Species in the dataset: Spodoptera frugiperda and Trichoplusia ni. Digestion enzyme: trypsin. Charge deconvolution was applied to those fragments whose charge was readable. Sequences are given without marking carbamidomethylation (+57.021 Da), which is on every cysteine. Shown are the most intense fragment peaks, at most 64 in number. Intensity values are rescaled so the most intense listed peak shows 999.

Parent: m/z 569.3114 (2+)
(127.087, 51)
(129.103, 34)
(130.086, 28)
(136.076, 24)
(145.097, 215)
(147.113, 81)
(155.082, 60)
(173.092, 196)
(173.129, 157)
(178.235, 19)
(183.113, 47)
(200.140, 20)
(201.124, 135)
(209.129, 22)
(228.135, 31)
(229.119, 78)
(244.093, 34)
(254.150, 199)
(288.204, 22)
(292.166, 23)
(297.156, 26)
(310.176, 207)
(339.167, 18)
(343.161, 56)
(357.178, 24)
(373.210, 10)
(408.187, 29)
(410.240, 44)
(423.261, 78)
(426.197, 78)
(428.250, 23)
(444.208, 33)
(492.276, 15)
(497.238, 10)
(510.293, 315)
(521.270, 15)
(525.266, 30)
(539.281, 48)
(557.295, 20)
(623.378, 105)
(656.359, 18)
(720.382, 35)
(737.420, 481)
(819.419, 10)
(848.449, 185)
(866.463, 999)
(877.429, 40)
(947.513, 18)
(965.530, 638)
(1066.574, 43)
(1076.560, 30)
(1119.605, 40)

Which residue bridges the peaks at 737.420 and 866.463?
Taking the difference yields 129.043, in agreement with glutamate (E), residue mass 129.043.

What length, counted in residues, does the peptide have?
10 residues.

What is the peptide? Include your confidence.
#1 ATVENISLYK, secure

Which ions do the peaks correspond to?
y1-18 129.10, y1-17 130.09, Y immonium 136.08, a2 145.10, y1 147.11, b2-18 155.08, b2 173.09, int(TV-28) 173.13, int(TV-18) 183.11, int(NI-28) 200.14, int(TV) 201.12, int(NI) 228.14, int(VE) 229.12, int(EN) 244.09, b3-18 254.15, y2-18 292.17, y2 310.18, int(ENI-18) 339.17, int(VEN) 343.16, int(ENI) 357.18, y3 423.26, int(NISL) 428.25, int(TVEN) 444.21, b5-18 497.24, y4 510.29, y5 623.38, y6 737.42, y7-18 848.45, y7 866.46, y8-18 947.51, y8 965.53, y9 1066.57

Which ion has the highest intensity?
The signal at m/z 866.463 corresponds to y7, namely the last 7 residues (ENISLYK), charge 1+.

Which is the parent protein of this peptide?
SFRICE_017571 (SFRICE_017571, A0A2H1X2F4, Spodoptera frugiperda), residues 508 to 517 (other genes whose proteins hold it: 2).

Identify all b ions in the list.
b2.